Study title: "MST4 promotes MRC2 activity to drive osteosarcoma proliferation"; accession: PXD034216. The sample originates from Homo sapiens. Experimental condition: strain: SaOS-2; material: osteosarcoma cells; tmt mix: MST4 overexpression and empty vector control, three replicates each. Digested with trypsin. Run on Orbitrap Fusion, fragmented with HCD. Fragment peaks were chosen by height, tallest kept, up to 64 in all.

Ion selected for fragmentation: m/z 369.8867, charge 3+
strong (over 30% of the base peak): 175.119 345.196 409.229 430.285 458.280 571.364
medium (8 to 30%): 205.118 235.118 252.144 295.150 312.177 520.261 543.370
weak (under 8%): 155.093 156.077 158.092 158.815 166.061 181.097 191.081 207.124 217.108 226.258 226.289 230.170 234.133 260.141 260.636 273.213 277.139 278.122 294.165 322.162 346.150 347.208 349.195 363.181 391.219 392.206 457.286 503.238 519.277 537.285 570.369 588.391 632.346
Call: (tmt)-DLLQPHR (0.99)
Mods: a TMT 6/10/11-plex tag on the N-terminus
Precursor mass error: -1.5 ppm
Intensity explained: 85%
From protein: Protein O-glucosyltransferase 3 (POGLUT3, Q7Z4H8)
Position in protein: 450-456
Organism: Homo sapiens
Observed mass: 1106.638 Da
Order not shown by the fragments: none
Fragment matches: b2 = 458.280 | b1 = 345.196 | y3 = 409.229 | y1 = 175.119 | a2 = 430.285 | b3 = 571.364 | y4-NH3 = 520.261 | y2 = 312.177 | int PH = 235.118 | y3²⁺ = 205.118 | y2-NH3 = 295.150 | a3 = 543.370 | y3-NH3 = 392.206 | y1-NH3 = 158.092 | y4 = 537.285 | y4-H2O = 519.277 | intact tag = 230.170 | y4-NH3²⁺ = 260.636 | int PH-CO = 207.124 | y3-H2O = 391.219 | y2-H2O = 294.165